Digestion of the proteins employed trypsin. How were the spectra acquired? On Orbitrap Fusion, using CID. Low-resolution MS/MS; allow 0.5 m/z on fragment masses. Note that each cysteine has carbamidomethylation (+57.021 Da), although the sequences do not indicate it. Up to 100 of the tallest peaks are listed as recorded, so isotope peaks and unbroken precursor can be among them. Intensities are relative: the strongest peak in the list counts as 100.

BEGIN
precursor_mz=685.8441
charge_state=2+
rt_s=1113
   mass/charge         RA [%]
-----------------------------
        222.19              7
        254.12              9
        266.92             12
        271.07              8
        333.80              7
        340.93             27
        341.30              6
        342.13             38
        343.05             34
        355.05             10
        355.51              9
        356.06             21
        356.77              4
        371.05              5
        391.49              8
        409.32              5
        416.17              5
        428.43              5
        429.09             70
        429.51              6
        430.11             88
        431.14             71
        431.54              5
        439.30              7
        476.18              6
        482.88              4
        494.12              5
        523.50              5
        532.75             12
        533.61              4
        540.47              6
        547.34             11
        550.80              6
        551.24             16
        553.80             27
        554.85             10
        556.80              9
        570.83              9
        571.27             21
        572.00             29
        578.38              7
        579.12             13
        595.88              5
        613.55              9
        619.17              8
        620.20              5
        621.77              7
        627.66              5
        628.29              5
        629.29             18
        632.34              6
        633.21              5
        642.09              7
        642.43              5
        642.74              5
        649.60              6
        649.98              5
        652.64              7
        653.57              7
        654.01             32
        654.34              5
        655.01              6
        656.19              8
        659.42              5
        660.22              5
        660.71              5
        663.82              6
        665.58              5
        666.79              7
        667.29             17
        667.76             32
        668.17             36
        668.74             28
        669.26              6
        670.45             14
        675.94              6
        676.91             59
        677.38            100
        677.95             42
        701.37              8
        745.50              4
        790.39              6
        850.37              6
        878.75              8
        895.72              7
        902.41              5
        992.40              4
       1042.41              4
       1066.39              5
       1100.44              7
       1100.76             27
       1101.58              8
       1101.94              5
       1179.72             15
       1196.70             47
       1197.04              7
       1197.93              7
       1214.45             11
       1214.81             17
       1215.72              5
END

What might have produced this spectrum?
{"RNPTGSGPQSVDR": "99%"}

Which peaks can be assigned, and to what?
254.12  b2-NH3+
551.24  y11++
613.55  b6+
670.45  b7+
676.91  p-H2O++
701.37  y6+
895.72  b9+
1100.76  y11+
1101.58  y11+ 13C
1179.72  b12-NH3+
1196.70  b12+
1214.81  y12+
1215.72  y12+ 13C

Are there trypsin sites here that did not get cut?
1 altogether: after R1.

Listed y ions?
y6, y11 and y12.

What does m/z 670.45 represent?
The peak at m/z 670.45 is the ion b7+, which here means the first 7 residues (RNPTGSG), charge 1+.